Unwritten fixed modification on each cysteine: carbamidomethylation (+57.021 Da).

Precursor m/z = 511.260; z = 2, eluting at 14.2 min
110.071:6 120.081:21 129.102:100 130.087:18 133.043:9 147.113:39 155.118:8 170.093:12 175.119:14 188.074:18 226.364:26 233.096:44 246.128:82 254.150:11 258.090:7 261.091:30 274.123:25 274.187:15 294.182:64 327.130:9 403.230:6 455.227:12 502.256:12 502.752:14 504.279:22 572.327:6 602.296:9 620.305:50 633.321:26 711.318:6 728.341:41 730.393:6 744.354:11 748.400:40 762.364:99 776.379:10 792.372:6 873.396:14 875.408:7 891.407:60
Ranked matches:
1. CIKPNDFK	high, 99%
PTMs: only the fixed ones | Formula: C45H72N12O13S | Explained intensity: 56% | From protein: Unconventional myosin-Va (MYO5A, Q9Y4I1) | Taxon: Homo sapiens
Assignments:
mz,ion
120.081,imm F
129.102,y1-H2O
130.087,y1-NH3
133.043,a1
147.113,y1
246.128,a2
274.123,b2
294.182,y2
327.130,int PND
455.227,int KPND
502.256,precursor-H2O²⁺
502.752,precursor-NH3²⁺
602.296,y5-H2O
620.305,y5
711.318,b6-NH3
728.341,b6
730.393,y6-H2O
748.400,y6
875.408,b7

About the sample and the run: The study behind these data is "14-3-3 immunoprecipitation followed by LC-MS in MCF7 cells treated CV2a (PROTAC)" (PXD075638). Sample origin: Homo sapiens. Recorded for this sample: strain: MCF7; material: cells; extract: pan-14-3-3 immunoprecipitation. The peptides come from proteins digested with trypsin. The peptide ions were fragmented by HCD; the mass spectrometer was Orbitrap Exploris 480.